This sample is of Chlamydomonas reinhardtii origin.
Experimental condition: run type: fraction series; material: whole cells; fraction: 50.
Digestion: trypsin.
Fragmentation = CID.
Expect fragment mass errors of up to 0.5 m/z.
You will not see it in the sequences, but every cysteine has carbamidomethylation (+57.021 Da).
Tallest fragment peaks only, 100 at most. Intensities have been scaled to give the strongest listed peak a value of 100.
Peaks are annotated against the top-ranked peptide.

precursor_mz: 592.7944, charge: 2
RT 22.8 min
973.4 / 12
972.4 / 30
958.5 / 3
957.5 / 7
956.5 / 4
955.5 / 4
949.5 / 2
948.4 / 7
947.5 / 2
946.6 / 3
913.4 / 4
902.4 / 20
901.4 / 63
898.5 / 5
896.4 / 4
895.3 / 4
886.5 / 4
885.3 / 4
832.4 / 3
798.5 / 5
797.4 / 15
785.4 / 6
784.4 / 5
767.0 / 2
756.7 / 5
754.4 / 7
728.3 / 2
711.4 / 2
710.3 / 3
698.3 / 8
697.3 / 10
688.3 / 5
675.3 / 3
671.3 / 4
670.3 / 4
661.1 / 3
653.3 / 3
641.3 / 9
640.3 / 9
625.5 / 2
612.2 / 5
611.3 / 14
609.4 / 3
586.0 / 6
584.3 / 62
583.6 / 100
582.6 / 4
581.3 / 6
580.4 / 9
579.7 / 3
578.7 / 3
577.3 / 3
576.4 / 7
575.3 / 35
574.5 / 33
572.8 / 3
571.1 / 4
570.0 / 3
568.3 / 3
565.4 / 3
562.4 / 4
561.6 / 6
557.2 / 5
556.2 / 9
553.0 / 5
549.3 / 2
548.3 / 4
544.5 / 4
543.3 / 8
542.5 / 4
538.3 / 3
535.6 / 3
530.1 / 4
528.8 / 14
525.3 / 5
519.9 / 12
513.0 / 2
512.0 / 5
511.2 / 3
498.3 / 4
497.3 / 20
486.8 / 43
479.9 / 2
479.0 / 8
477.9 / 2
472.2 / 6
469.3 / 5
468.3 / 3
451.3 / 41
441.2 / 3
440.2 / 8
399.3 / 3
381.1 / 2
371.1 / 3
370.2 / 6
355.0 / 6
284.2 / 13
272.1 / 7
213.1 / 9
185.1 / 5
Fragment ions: 272.1: y2 | 440.2: y4 | 497.3: y5 | 611.3: y6 | 797.4: y7 | 898.5: y8 | 955.5: y9 | 528.8: y10^2 | 688.3: b7 | 913.4: b10 | 519.9: y10-H2O^2 | 370.2: b5-H2O | 556.2: b6-H2O | 670.3: b7-H2O | 728.3: b8-NH3 | 896.4: b10-NH3 | 583.6: precursor-H2O^2 | 441.2: y4 iso1 | 498.3: y5 iso1 | 612.2: y6 iso1 | 798.5: y7 iso1
Putative IDs: {"AGTGTWNGPAPR": "confident, 99%"}
Precursor error: +0.7 ppm
Explained intensity: 28%
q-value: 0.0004
Protein match: NADP-dependent oxidoreductase domain-containing protein (CHLRE_10g432900v5, A0A2K3D9Z5)
Residues: 75-86
Organism: Chlamydomonas reinhardtii
Observed mass: 1183.574 Da